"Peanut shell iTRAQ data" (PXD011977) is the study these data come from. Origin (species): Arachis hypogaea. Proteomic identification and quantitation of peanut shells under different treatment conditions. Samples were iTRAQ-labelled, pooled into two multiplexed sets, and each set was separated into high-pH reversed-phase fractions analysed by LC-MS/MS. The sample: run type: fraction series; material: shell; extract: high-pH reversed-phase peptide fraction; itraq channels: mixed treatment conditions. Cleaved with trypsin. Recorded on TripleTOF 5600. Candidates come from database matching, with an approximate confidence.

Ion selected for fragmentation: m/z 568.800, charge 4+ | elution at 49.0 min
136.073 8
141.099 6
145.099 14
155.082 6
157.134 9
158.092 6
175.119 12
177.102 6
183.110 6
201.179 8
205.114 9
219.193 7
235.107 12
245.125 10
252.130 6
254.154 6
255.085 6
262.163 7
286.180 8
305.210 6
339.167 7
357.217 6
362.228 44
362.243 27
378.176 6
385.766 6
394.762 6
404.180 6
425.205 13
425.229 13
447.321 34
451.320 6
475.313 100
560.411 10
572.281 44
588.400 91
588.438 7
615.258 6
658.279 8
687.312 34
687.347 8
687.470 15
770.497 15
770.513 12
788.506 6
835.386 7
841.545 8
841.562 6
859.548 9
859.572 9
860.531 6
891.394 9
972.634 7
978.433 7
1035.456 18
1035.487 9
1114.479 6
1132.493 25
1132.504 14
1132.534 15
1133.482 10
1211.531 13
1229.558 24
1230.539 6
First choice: (+304.21)-GLLVTAIAPPGSGFDFYSR
Confidence: confident
Cleavages seen: 15 of 18
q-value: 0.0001
Neutral mass: 2271.171 Da
Matched peaks: y1 175.12, y4 572.28, y5 687.31, y7 891.39, y8 978.43, y9 1035.46, y10 1132.50, y11 1229.56, b1 362.23, b2 475.31, b3 588.40, b4 687.47, b5 788.51, b6 859.55, b7 972.63, y1-NH3 158.09, y2-NH3 245.13, y10-H2O 1114.48, y11-H2O 1211.53, b5-H2O 770.51, b6-H2O 841.55, a2 447.32, a3 560.41, int PG 155.08, int PPGS 339.17, imm(Y) 136.07, cleaved tag 305.21